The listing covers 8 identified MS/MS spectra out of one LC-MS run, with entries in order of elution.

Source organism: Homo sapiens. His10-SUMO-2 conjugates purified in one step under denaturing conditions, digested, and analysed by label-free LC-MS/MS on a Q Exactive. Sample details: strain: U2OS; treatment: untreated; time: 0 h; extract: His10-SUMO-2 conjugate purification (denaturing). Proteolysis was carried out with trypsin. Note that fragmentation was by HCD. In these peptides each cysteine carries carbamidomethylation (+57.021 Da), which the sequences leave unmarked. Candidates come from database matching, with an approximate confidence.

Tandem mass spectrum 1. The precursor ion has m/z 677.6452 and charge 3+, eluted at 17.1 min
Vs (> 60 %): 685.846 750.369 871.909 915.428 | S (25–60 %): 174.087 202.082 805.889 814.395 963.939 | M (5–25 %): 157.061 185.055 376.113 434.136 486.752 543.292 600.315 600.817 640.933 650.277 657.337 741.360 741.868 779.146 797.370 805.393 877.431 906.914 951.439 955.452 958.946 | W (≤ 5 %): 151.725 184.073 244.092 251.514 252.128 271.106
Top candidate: NSSDQEGNNISSSSGHRVR
P(correct): 99%
Next best: nothing close
Peaks accounted for: 685.85 -> y(13)++ | 750.37 -> y(14)++ | 915.43 -> y(17)++ | 871.91 -> y(16)++ | 814.40 -> y(15)++ | 805.89 -> y(15)-NH3++ | 202.08 -> b(2) | 174.09 -> a(2) | 486.75 -> y(9)++ | 543.29 -> y(10)++ | 958.95 -> y(18)++ | 805.39 -> y(15)-H2O++ | 657.34 -> y(12)++ | 741.87 -> y(14)-H2O++ 13C | 600.82 -> y(11)++ 13C | 906.91 -> y(17)-NH3++ | 600.32 -> y(11)++ | 741.36 -> y(14)-H2O++ | 185.06 -> b(2)-NH3 | 271.11 -> b(3)-H2O | 244.09 -> DQ internal | 184.07 -> b(2)-H2O

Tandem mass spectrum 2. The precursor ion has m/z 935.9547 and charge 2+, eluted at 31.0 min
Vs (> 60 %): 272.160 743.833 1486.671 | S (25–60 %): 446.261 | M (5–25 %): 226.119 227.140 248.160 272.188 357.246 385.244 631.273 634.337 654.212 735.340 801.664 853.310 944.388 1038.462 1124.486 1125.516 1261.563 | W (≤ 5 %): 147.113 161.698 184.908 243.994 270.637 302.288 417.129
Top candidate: SALIPQHSAGCDSTPTTK
P(correct): 90%
Next best: nothing close
Peaks accounted for: 1486.67 -> y(14) | 272.16 -> b(3) | 743.83 -> y(14)++ | 446.26 -> y(4) | 1124.49 -> y(11) | 385.24 -> b(4) | 631.27 -> y(12)++ | 634.34 -> y(6) | 226.12 -> PQ internal | 248.16 -> y(2) | 147.11 -> y(1)

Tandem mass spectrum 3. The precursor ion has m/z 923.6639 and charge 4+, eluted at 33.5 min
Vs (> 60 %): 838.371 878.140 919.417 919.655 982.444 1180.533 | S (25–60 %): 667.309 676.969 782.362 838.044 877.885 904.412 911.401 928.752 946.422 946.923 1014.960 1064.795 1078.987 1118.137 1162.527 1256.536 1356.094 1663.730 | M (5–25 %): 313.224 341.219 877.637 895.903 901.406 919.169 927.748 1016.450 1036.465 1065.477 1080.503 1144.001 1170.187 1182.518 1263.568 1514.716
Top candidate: ALGVCSGHEAPTPEEGAHTEQAEAPCRGQACSAQK
P(correct): 90%
Next best: nothing close
Peaks accounted for: 838.37 -> y(23)+++ 13C | 919.42 -> precursor-NH3++++ | 1180.53 -> b(12) | 982.44 -> b(10) | 878.14 -> y(33)++++ 13C2 | 877.89 -> y(33)++++ 13C | 911.40 -> b(9) | 667.31 -> y(12)++ | 946.92 -> y(17)++ 13C | 838.04 -> y(23)+++ | 676.97 -> y(18)+++ | 1014.96 -> y(18)++ | 946.42 -> y(17)++ | 1256.54 -> y(23)++ | 1663.73 -> b(17) | 1078.99 -> y(20)++ | 782.36 -> b(8) | 1162.53 -> b(12)-H2O | 877.64 -> y(33)++++ | 1016.45 -> y(28)+++ | 1182.52 -> b(34)+++ | 313.22 -> a(4) | 895.90 -> y(16)++ | 927.75 -> y(26)+++ | 919.17 -> precursor-H2O++++ | 341.22 -> b(4)

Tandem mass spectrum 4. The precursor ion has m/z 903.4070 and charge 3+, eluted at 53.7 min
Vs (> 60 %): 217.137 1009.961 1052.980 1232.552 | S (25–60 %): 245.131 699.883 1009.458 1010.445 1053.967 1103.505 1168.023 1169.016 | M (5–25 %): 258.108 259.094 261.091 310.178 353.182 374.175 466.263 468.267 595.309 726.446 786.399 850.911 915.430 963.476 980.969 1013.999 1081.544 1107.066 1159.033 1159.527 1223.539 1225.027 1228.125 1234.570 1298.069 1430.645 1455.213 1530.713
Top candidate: IMEETSGMEEEEEEESIAAVPGRR
P(correct): 90%
Next best: nothing close
Peaks accounted for: 1232.55 -> y(22)++ | 217.14 -> a(2) | 1052.98 -> y(19)++ | 1009.96 -> y(18)++ 13C | 1103.51 -> y(20)++ | 1009.46 -> y(18)++ | 1168.02 -> y(21)++ | 245.13 -> b(2) | 1223.54 -> y(22)-H2O++ | 1298.07 -> y(23)++ | 915.43 -> y(16)++ | 261.09 -> ME internal | 1159.53 -> y(21)-NH3++ | 374.18 -> b(3) | 850.91 -> y(15)++ | 468.27 -> y(4)-NH3 | 980.97 -> y(17)++ | 259.09 -> EE internal | 1159.03 -> y(21)-H2O++ | 786.40 -> y(14)++ | 726.45 -> y(7)

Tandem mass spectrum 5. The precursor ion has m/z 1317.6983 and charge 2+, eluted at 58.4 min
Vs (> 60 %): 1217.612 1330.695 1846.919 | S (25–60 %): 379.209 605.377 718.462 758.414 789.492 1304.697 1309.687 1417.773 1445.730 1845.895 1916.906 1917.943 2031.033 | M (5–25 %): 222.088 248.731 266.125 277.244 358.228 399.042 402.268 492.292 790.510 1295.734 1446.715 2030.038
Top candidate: HQILLLASQNADLPTSSSPSQGTLR
P(correct): 90%
Next best: nothing close
Peaks accounted for: 1217.61 -> y(12) | 1330.70 -> y(13) | 718.46 -> b(6) | 1417.77 -> b(13) | 605.38 -> b(5) | 758.41 -> y(7) | 1845.90 -> y(18) | 789.49 -> b(7) | 379.21 -> b(3) | 1304.70 -> b(12) | 1445.73 -> y(14) | 492.29 -> b(4) | 266.13 -> b(2)

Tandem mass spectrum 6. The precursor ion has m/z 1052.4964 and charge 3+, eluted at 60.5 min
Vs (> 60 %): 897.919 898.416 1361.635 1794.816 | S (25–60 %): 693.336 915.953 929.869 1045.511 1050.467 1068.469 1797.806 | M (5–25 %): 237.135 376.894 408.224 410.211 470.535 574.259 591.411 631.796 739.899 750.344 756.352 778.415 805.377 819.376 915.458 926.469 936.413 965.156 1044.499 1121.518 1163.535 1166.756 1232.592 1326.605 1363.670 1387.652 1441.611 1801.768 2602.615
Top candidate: VHGAQAEGSSSGPPVPGSLNYNIMMHEGFGK
P(correct): 90%
Next best: nothing close
Peaks accounted for: 1794.82 -> y(16) | 1361.64 -> b(15) | 898.42 -> y(16)++ 13C | 897.92 -> y(16)++ | 1068.47 -> b(12) | 1050.47 -> b(12)-H2O | 693.34 -> b(7) | 1044.50 -> y(19)++ | 1163.54 -> y(10) | 1326.61 -> y(11) | 631.80 -> b(14)++ | 936.41 -> y(8) | 237.14 -> b(2) | 1387.65 -> y(27)-NH3++ | 819.38 -> b(9)-H2O | 915.46 -> b(20)++ | 408.22 -> y(4) | 1232.59 -> b(25)-H2O++ | 750.34 -> b(8) | 574.26 -> b(13)-H2O++ | 805.38 -> y(7)

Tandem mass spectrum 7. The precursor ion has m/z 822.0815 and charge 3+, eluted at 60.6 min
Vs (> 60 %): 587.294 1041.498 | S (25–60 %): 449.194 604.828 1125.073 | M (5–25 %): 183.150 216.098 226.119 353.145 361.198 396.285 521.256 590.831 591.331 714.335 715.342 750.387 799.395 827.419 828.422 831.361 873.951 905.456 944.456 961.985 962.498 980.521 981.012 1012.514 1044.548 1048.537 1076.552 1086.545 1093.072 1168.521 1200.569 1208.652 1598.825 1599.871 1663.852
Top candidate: TNPGATLSM[+15.9949]RPAPIPIEDPEWR
P(correct): 90%
Next best: nothing close
Peaks accounted for: 587.29 -> y(4) | 1041.50 -> y(8) | 1125.07 -> y(20)++ | 361.20 -> y(2) | 750.39 -> y(20)+++ | 1093.07 -> y(20)-CH4SO++ | 521.26 -> y(8)++ | 831.36 -> y(6) | 216.10 -> b(2) | 1012.51 -> y(17)++ | 905.46 -> y(15)++ | 226.12 -> PGA internal | 1044.55 -> y(19)-CH4SO++ | 944.46 -> y(7) | 961.99 -> y(16)++ | 1076.55 -> y(19)++ | 353.15 -> b(4)-NH3 | 980.52 -> y(17)-CH4SO++

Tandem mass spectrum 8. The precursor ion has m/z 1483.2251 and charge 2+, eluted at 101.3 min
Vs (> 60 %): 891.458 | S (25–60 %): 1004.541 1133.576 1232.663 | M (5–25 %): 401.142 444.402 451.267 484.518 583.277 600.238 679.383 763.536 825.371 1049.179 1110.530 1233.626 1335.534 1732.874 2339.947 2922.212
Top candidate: GVENDLSYQNIEEEIVELPDLDYLR
P(correct): 90%
Next best: nothing close
Peaks accounted for: 891.46 -> y(7) | 1004.54 -> y(8) | 1232.66 -> y(10) | 1133.58 -> y(9) | 679.38 -> y(5) | 1732.87 -> y(14) | 451.27 -> y(3)